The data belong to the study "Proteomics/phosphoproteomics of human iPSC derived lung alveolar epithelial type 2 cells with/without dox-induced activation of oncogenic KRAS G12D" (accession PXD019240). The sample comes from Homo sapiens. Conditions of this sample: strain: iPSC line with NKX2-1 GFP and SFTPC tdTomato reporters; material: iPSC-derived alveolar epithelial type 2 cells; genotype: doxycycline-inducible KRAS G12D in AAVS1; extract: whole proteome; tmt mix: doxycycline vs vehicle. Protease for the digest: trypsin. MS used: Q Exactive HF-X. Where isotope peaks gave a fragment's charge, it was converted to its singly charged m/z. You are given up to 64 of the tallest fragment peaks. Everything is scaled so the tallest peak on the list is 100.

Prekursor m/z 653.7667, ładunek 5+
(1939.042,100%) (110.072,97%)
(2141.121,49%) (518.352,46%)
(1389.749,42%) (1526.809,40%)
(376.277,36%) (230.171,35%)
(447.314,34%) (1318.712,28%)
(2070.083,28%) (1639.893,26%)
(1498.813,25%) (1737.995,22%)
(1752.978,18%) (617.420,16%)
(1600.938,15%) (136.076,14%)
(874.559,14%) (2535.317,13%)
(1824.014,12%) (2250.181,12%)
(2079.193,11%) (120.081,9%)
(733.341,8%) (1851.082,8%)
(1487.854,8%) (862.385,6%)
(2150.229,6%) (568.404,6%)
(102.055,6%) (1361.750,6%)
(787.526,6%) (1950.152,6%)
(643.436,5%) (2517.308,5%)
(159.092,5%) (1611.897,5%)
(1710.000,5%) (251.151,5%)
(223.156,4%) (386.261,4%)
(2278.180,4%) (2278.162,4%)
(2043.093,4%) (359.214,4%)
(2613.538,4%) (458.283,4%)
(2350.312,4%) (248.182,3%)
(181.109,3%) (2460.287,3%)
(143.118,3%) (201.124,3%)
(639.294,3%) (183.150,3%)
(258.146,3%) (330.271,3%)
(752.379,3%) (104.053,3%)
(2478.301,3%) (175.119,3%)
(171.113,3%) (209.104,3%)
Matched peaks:
m/z 376.28: y1
m/z 447.31: y2
m/z 518.35: y3
m/z 617.42: y4
m/z 787.53: y6
m/z 874.56: y7
m/z 359.21: b1
m/z 458.28: b2
m/z 733.34: b4
m/z 862.39: b5
m/z 1318.71: b7
m/z 1389.75: b8
m/z 1526.81: b9
m/z 1639.89: b10
m/z 1752.98: b11
m/z 1824.01: b12
m/z 1939.04: b13
m/z 2070.08: b14
m/z 2141.12: b15
m/z 2278.18: b16
m/z 2478.30: b18
m/z 2535.32: b19
m/z 2460.29: b18-H2O
m/z 2517.31: b19-H2O
m/z 1361.75: a8
m/z 1498.81: a9
m/z 1611.90: a10
m/z 2250.18: a16
m/z 143.12: internal-GL-CO
m/z 171.11: internal-GL
m/z 181.11: internal-AH-CO
m/z 201.12: internal-IS
m/z 209.10: internal-AH
m/z 223.16: internal-HL-CO
m/z 251.15: internal-HL
m/z 258.15: internal-ISG
m/z 102.06: immonium E
m/z 104.05: immonium M
m/z 110.07: immonium H
m/z 230.17: intact tag
Matches:
#1 (+229.16)-EVC(+57.02)DEVK(+229.16)AHLLADMAHISGLVAAK(+229.16)	99%
Mods: a TMT 6/10/11-plex tag on the N-terminus, carbamidomethylation on C3, a TMT 6/10/11-plex tag on K7 and a TMT 6/10/11-plex tag on K24
Molecular formula: C135[13C]12H245N34[15N]3O41S2
Monoisotopic mass: 3263.7979 Da
Precursor mass error: -0.2 ppm
Intensity explained: 83%
Cleavages seen: 21 of 23
From protein: Serine hydroxymethyltransferase, mitochondrial (SHMT2, P34897)
Location: 239-262
Measured neutral mass: 3263.797 Da